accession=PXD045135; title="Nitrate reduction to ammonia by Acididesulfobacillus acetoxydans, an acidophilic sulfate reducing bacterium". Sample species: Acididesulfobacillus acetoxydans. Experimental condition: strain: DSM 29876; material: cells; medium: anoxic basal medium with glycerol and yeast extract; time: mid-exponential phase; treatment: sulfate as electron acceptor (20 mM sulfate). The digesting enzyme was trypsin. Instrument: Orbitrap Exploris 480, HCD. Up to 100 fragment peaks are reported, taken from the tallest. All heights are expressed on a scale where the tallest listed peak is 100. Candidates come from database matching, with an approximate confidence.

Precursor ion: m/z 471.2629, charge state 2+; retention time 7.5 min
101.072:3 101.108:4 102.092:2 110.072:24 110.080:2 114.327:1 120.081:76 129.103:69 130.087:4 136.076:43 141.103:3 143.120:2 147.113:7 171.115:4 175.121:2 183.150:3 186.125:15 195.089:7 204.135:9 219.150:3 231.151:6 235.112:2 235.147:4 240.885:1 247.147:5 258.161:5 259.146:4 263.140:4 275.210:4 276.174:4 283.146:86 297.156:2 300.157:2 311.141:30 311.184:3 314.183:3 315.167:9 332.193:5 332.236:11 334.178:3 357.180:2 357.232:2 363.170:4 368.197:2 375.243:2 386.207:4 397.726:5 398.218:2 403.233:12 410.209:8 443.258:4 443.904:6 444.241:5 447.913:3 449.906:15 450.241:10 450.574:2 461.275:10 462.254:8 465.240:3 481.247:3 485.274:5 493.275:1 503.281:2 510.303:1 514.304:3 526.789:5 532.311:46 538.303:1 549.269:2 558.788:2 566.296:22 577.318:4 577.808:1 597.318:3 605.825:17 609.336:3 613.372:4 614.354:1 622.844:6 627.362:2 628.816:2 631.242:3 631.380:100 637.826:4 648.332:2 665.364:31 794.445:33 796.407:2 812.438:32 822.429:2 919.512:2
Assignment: FYVAEGKK - secure
Calculated mass: 940.5018 Da; Explained intensity: 64%; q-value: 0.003; Precursor neutral mass: 940.511 Da; Residues the ladder does not order: E5-G6
Fragment matches: 101.108 = imm(K) | 120.081 = imm(F) | 129.103 = y1-H2O | 130.087 = y1-NH3 | 136.076 = imm(Y) | 143.120 = int VA-CO | 147.113 = y1 | 171.115 = int VA | 186.125 = int GK | 235.147 = int YV-CO | 263.140 = int YV | 275.210 = y2 | 283.146 = a2 | 297.156 = int EGK-H2O | 300.157 = int VAE | 311.141 = b2 | 315.167 = int EGK | 334.178 = int YVA | 357.180 = int VAEG | 386.207 = int AEGK | 397.726 = y7++ | 410.209 = b3 | 461.275 = y4 | 462.254 = parent-H2O++ | 481.247 = b4 | 514.304 = y5-H2O | 532.311 = y5 | 613.372 = y6-H2O | 614.354 = y6-NH3 | 631.380 = y6 | 794.445 = y7
Looks chimeric with: KFVYAQGK/2 at m/z 470.77, with 204.135 = y2 | 276.174 = b2 | 332.193 = y3 | 375.243 = b3 | 403.233 = y4 | 538.303 = b4 | 566.296 = y5 | 665.364 = y6 | 812.438 = y7